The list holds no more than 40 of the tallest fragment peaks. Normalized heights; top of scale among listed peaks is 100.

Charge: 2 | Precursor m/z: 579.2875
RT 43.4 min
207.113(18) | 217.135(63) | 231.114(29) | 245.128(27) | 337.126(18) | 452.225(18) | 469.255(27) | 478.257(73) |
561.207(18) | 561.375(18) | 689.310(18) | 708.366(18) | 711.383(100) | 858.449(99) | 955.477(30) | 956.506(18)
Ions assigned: y3 at 469.26 | y5 at 711.38 | y6 at 858.45 | y7 2+ at 478.26 | b6 at 689.31 | y3-NH3 at 452.23 | internal PF-CO at 217.14 | internal PF at 245.13
Interpretation: SDPFLEFFR
Chance of being right: 99%
PTMs: none; Molecular formula: C56H76N12O15; Share of listed intensity explained: 72%; Taxon: Mus musculus; Measured neutral mass: 1156.560 Da; Order taken from the database: S1-D2, L5-E6, F7-R9

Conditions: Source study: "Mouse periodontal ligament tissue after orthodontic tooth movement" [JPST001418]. The sample material stems from Mus musculus. The study profiles the extracellular matrix proteome of mouse molar periodontal ligament and how it changes under mechanical loading. Orthodontic tooth movement was induced with a coil spring for 14 days, the contralateral molar served as control, and the mesial (compression) and distal (tension) sides of the ligament were laser-microdissected and analysed separately. Conditions of this sample: strain: C57BL/6J; material: periodontal ligament, mesial side (compression); treatment: orthodontic tooth movement (Ni-Ti coil spring, 25 gf); time: 14 days. The protease here was trypsin. The peptides were measured on TripleTOF 5600.